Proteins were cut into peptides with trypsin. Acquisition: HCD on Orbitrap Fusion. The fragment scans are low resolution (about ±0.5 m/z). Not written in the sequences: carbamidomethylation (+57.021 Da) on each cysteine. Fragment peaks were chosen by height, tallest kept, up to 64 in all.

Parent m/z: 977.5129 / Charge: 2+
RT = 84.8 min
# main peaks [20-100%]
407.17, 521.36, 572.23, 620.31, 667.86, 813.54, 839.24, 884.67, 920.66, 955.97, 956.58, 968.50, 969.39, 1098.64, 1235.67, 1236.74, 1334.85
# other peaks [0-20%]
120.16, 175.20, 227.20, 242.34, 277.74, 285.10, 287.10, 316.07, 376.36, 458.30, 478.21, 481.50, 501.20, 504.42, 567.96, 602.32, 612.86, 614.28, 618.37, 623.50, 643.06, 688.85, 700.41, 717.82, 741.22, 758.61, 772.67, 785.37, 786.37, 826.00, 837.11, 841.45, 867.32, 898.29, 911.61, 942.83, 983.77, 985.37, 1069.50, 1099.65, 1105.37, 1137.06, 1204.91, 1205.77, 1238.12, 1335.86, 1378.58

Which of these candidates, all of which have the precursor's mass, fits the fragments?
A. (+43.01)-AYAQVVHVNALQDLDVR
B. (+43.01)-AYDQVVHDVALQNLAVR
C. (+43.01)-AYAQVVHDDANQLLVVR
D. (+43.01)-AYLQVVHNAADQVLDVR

Answer: B
The b and y ion matches total 7 for A, 18 for B, 9 for C and 10 for D.

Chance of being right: 0.85
Marked peaks: p-NH3++ 969.39; y11+ 1235.67; y12+ 1334.85; b5+ 620.31; y5+ 572.23; y10+ 1098.64; y8+ 884.67; p-H2O++ 968.50; b4+ 521.36; y15++ or b7-NH3+ 839.24; y7+ 813.54; y16++ 920.66; y12++ 667.86; y9+ 983.77; y12+ iso1 1335.86; y10+ iso1 1099.65; y4+ 458.30; b5-H2O+ 602.32; y1+ 175.20; y11++ 618.37; y6+ 700.41